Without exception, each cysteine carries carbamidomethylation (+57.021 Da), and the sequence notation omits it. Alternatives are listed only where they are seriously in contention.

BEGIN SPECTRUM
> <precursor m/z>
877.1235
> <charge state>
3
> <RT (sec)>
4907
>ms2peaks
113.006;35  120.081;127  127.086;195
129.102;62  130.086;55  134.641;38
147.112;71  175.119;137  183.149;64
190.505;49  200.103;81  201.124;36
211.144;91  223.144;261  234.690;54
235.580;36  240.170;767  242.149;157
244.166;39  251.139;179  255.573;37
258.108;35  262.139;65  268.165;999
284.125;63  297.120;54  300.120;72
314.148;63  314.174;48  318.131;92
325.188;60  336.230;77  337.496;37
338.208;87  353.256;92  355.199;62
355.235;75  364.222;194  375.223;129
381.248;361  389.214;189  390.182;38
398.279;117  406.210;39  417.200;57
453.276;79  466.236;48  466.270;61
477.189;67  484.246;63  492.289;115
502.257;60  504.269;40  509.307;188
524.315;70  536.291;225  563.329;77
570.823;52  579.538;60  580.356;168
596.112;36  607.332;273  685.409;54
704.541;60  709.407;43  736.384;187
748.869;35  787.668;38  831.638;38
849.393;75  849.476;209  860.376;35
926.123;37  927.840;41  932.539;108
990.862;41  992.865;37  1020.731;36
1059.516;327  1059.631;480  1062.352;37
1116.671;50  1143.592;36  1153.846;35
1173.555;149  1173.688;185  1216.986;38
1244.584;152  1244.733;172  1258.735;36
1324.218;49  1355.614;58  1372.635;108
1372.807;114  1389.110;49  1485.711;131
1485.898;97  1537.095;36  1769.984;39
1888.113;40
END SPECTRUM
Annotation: 536.291 y5; 389.214 y4; 120.081 Imm-F; 147.112 y1; 129.102 y1-H2O; 130.086 y1-NH3; 201.124 y2-NH3
Match: KMQGTLEDQIIQANPLLEAFGNAK
Confidence in the match: weak, 60%
Alternatives: CPALLQEMVNVICQLIVMARNR picked at isotope +1, very weak, 10%
Observed mass: 2628.349 Da

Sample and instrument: Taxonomy: Homo sapiens. The sample: clinical group: histologically normal; time: adult; material: adrenal gland; extract: SDS-PAGE gel protein fractionation; method: gel fractionation, LTQ Orbitrap Elite; fraction: 05. The peptide ions were fragmented by HCD.